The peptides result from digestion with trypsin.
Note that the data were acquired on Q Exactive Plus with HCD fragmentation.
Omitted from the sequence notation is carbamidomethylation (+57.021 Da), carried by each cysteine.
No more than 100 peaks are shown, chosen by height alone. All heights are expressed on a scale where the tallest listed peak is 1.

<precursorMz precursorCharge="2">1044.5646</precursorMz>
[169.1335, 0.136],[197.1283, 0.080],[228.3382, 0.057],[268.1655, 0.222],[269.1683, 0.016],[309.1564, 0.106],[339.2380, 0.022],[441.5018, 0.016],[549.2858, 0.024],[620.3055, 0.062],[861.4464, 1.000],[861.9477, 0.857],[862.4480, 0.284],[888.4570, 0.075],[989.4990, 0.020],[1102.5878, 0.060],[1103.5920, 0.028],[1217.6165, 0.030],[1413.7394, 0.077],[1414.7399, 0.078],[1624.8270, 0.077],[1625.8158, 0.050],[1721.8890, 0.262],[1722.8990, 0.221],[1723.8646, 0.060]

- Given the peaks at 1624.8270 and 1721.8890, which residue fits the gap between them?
  Gap of 97.0620 observed, consistent with residue mass 97.0528 for proline (P).

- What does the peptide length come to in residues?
  Number of residues: 19.

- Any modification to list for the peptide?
  No modification to report.

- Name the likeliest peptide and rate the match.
  1. GLPVPPNPVDLTPLETLCR - 99%

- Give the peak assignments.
  int. PV-CO 169.1335 | int. PV 197.1283 | b3 268.1655 | b3 isotope 269.1683 | int. PPN 309.1564 | y4 549.2858 | int. PPNPVD 620.3055 | y15++ 861.4464 | y15++ isotope 861.9477 | y15++ 2nd isotope 862.4480 | y7 888.4570 | y8 989.4990 | y9 1102.5878 | y9 isotope 1103.5920 | y10 1217.6165 | y12 1413.7394 | y12 isotope 1414.7399 | y14 1624.8270 | y15 1721.8890 | y15 isotope 1722.8990

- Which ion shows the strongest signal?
  The signal at m/z 861.4464 corresponds to y15++, namely the last 15 residues (PPNPVDLTPLETLCR), charge 2+.

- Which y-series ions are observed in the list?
  y4, y7, y8, y9, y10, y12, y14 and y15.

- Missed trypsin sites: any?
  The peptide contains none.

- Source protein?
  Chitooligosaccharide deacetylase (CCNA_02236, A0A0H3CA64), residues 283 to 301.